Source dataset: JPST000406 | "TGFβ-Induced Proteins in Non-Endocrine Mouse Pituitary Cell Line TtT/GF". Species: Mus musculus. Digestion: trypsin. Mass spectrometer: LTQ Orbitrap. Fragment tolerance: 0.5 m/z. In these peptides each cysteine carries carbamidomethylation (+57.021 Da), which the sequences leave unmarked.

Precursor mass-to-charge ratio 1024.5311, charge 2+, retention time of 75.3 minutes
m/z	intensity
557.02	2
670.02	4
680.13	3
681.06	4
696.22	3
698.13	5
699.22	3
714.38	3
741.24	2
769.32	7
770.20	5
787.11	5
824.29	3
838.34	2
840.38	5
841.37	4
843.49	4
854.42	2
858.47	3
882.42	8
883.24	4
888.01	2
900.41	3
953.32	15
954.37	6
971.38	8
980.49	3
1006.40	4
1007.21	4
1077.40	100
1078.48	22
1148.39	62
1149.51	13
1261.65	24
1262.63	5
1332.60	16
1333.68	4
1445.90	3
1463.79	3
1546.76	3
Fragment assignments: y8 = 1077.40, y9 = 1148.39, y10 = 1261.65, y8 isotope = 1078.48, y11 = 1332.60, b9-H2O = 953.32, y9 isotope = 1149.51, b8-H2O = 882.42, b9 = 971.38, b7-H2O = 769.32, b9-H2O isotope = 954.37, y10 isotope = 1262.63, b6-H2O = 698.13, b7 = 787.11, y6 = 843.49, y11 isotope = 1333.68, b8-H2O isotope = 883.24, y7 = 980.49, b13 = 1463.79, y13 = 1546.76, b8 = 900.41, y5-H2O = 696.22, y5 = 714.38, y14++ = 838.34, y15++ = 888.01
Putative peptide: CLVETLALAPHEEYIQR[Label:13C(6)] [almost certain]
Modifications: a heavy SILAC label on R17
Formula: C84[13C]6H144N24O28S
Calculated monoisotopic mass: 2047.0504 Da
Mass error: -1.3 ppm
Share of listed intensity explained: 86%
Bonds covered: 11 of 16
Source protein: Protein O-mannosyl-transferase TMTC3 (Tmtc3, Q8BRH0)
Position in protein: 798-814
Observed mass: 2047.048 Da